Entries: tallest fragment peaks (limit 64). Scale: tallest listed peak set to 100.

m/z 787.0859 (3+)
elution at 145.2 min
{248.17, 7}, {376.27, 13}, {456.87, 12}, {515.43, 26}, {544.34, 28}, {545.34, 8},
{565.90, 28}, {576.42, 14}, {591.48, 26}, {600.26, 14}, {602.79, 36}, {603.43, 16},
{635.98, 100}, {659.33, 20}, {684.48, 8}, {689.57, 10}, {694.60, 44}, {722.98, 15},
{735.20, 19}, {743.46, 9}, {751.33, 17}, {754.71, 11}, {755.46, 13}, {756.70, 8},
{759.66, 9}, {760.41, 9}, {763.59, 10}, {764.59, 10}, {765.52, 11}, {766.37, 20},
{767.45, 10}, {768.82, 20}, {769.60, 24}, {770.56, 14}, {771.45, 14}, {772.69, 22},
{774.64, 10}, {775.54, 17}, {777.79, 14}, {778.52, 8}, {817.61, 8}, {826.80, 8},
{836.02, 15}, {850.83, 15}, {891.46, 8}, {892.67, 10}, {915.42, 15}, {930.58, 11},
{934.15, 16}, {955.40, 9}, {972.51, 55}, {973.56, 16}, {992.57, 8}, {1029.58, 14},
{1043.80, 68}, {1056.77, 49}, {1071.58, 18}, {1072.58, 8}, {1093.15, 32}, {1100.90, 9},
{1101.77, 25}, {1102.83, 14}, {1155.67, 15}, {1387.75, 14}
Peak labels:
- y5, 544.34
- y8, 915.42
- y9, 972.51
- y10, 1071.58
- b7, 930.58
- b8, 1029.58
- b12, 1387.75
- b12++, 694.60
- b13++, 722.98
- b19++, 1043.80
- b20++, 1093.15
- y20-H2O++, 992.57
- b11-H2O++, 635.98
- y6 or b4, 659.33
- y17++ or b15++, 850.83
- y5 13C, 545.34
- y9 13C, 973.56
- y10 13C, 1072.58
ID: [TMT6plex]-QETAASLVTSAVGQQN[Deamidated]GNVVR
Probability: 80%
Alternatives: [TMT6plex]-QETAASLVTSAVGQQNGN[Deamidated]VVR - 5%
Neutral mass: 2358.236 Da

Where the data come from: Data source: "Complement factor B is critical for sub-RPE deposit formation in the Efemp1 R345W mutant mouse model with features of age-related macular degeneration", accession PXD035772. Material from Mus musculus was analysed. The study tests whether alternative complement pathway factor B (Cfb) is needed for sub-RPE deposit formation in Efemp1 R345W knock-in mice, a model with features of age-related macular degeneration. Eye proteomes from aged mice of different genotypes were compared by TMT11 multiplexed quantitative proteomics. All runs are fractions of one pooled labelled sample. Proteins were digested with trypsin. MS/MS on Orbitrap Fusion Lumos, fragmentation by CID. Fragments were measured at unit resolution, so match them within 0.5 m/z.